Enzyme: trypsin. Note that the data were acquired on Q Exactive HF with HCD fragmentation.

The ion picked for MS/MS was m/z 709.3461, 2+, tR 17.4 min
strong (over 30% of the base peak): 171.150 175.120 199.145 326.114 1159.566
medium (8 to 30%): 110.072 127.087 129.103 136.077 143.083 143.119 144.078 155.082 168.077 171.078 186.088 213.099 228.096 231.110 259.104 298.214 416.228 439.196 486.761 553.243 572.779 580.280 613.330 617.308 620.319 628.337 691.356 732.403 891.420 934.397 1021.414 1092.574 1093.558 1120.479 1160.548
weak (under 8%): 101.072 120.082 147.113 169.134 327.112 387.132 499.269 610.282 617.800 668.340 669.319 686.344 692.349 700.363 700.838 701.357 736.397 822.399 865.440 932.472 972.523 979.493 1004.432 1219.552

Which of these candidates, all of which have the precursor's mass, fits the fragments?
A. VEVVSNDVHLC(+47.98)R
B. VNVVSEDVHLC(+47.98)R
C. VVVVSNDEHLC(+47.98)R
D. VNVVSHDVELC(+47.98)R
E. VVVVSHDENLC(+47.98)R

Selected: E, VVVVSHDENLC(+47.98)R. Tally of matched b and y ions: 6 for A, 7 for B, 11 for C, 6 for D and 14 for E.

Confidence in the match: 0.90
Assigned peaks: 110.072 -> immonium H, 171.150 -> a2, 175.120 -> y1, 199.145 -> b2, 298.214 -> b3, 326.114 -> y2, 439.196 -> y3, 553.243 -> y4, 610.282 -> y10^2+, 700.838 -> precursor-NH3^2+, 736.397 -> b7, 865.440 -> b8, 979.493 -> b9, 1021.414 -> y8, 1092.574 -> b10, 1120.479 -> y9, 1219.552 -> y10